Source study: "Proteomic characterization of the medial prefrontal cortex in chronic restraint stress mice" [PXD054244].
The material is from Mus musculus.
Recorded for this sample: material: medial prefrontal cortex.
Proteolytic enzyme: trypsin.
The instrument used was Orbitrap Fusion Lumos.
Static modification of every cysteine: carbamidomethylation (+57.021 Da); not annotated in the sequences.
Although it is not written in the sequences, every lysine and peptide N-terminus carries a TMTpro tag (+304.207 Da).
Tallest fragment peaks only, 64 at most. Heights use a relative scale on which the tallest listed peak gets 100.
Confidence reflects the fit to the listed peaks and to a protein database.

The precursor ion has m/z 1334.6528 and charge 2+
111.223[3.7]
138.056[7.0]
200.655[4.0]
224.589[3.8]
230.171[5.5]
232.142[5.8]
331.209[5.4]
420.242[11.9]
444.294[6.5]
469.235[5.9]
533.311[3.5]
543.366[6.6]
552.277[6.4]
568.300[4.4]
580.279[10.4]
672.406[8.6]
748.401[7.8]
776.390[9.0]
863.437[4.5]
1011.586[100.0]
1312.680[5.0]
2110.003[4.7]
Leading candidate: DCPVSSYNEWDPLEEVIVGR (prob. 0.99)
PTMs: only the fixed ones
Formula: C111[13C]7H179N27[15N]2O39S
Theoretical neutral mass: 2667.2811 Da
Matched intensity: 83%
Cleavages seen: 11 of 19
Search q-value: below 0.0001
Protein match: Glycine amidinotransferase, mitochondrial (Gatm, Q9D964)
Position in protein: 63-82
Annotated peaks:
232.142  y2
331.209  y3
420.242  b1
444.294  y4
543.366  y5
552.277  a2
568.300  int(PLEEV)
580.279  b2
672.406  y6
748.401  a4
776.390  b4
863.437  b5
1011.586  y9
1312.680  y11